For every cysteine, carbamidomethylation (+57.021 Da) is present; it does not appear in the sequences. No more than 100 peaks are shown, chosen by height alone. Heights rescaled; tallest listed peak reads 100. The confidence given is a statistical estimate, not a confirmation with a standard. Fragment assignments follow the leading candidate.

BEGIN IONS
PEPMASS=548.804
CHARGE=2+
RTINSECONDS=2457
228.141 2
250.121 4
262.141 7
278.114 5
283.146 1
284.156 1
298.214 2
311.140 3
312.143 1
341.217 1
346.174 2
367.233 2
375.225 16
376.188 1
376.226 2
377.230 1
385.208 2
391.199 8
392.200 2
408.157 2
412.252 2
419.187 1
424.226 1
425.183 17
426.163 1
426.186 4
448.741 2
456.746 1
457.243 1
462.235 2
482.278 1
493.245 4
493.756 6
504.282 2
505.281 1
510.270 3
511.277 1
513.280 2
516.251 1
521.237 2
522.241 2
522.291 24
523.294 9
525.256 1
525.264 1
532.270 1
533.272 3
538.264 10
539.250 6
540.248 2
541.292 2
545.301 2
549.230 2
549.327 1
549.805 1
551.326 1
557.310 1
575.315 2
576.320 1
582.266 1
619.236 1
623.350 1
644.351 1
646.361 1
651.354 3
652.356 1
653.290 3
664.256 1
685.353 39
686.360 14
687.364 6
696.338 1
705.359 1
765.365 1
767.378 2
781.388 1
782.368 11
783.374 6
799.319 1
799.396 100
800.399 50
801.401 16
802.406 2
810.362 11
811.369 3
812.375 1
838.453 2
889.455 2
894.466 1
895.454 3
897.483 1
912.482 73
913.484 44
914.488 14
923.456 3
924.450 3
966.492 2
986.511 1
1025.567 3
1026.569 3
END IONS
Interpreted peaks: 262.141 y2 +DK; 375.225 y3 +L; 522.291 y4 +F; 685.353 y5 +Y; 799.396 y6 +N; 912.482 y7 +I; 456.746 y7++; 1025.567 y8 +L; 513.280 y8++; 298.214 b3 +ALI; 412.252 b4 +N; 575.315 b5 +Y; 504.282 y4-H2O; 781.388 y6-H2O; 782.368 y6-NH3; 391.199 y6-H2O++; 894.466 y7-H2O; 895.454 y7-NH3; 557.310 b5-H2O; 705.359 b6-NH3; 278.114 internal-NY; 283.146 internal-YF-CO; 311.140 internal-YF; 341.217 internal-LIN; 376.188 internal-FLD; 425.183 internal-NYF; 538.264 internal-INYF; 539.250 internal-YFLD; 312.143 internal-YF isotope; 376.226 y3 isotope; 377.230 y3 2nd isotope; 426.186 internal-NYF isotope; 457.243 y7++ isotope; 505.281 y4-H2O isotope; 523.294 y4 isotope; 576.320 b5 isotope; 686.360 y5 isotope; 687.364 y5 2nd isotope; 783.374 y6-NH3 isotope; 800.399 y6 isotope; 801.401 y6 2nd isotope; 802.406 y6 3rd isotope; 913.484 y7 isotope; 914.488 y7 2nd isotope; 1026.569 y8 isotope
Proposed sequence: ALINYFLDK
How sure: more likely than not
Runners-up: ALINYFIDK [less likely]

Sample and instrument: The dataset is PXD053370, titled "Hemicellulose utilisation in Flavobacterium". Taxonomy: Flavobacterium sp. F52. Proteolysis was carried out with trypsin. Data acquired on Orbitrap Fusion.